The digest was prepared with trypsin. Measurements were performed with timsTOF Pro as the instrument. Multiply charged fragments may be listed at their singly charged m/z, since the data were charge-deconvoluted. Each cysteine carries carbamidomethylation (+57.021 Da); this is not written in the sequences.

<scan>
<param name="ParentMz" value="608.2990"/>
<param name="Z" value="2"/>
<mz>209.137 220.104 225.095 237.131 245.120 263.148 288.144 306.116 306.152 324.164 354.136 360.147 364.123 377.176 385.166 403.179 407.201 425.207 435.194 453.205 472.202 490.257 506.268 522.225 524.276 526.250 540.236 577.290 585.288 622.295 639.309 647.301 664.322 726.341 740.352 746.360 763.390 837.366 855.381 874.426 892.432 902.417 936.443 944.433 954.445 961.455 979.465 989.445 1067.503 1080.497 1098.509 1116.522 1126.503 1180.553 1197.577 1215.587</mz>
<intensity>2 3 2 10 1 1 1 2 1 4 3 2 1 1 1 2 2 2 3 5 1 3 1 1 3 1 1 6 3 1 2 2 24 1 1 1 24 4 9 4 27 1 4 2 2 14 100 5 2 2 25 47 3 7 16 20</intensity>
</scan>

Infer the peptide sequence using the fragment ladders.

The precursor sits at m/z 608.2990 with charge 2+, so the neutral mass is 1214.583 Da.

y ions read from the C-terminal end; the starting point is water plus a proton (19.018):
y? 377.176: +358.158 = a gap (residues unknown)
y? 490.257: +113.081 = L/I
y? 577.290: +87.033 = S
y? 664.322: +87.032 = S
y? 763.390: +99.068 = V
y? 892.432: +129.042 = E
y? 979.465: +87.033 = S
y? 1116.522: +137.057 = H
Between the last y ion and the whole peptide (MH+): 99.07 = V

b ions: N-terminus first, starting mass one proton (1.007):
b2 237.131: +236.124 = maybe H + V; order not shown
b3 324.164: +87.033 = S
b4 453.205: +129.041 = E
b6 639.309: +186.104 = maybe S + V; order not shown
b7 726.341: +87.032 = S
b9 954.445: +228.104 = maybe D + L/I, or E + V, or M + P, or N + N; order not shown
(MH+ - H2O) less the final b ion: 243.14 = maybe D + K, or R + S; order not shown

Across the two ladders, b 954.445 to the complement of y 377.176: 115.02 = D

Putting the steps together: VHSEVSSLD<243.14>. This is not a full sequence. Read L as L or I.

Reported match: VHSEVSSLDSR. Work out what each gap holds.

243.14 = SR (calculated 243.133)
The whole peptide comes to 1214.589 Da, against 1214.583 measured.

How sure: near certain, 99%
Annotation: 377.176 y3 +DSR; 490.257 y4 +L; 577.290 y5 +S; 664.322 y6 +S; 763.390 y7 +V; 892.432 y8 +E; 979.465 y9 +S; 1116.522 y10 +H; 237.131 b2 +VH; 324.164 b3 +S; 453.205 b4 +E; 639.309 b6 +VS; 726.341 b7 +S; 954.445 b9 +LD; 245.120 y2-NH3; 360.147 y3-NH3; 647.301 y6-NH3; 746.360 y7-NH3; 874.426 y8-H2O; 961.455 y9-H2O; 1098.509 y10-H2O; 306.152 b3-H2O; 435.194 b4-H2O; 936.443 b9-H2O; 209.137 a2; 1215.587 prec; 225.095 int. HS; 354.136 int. HSE; 403.179 int. SEVS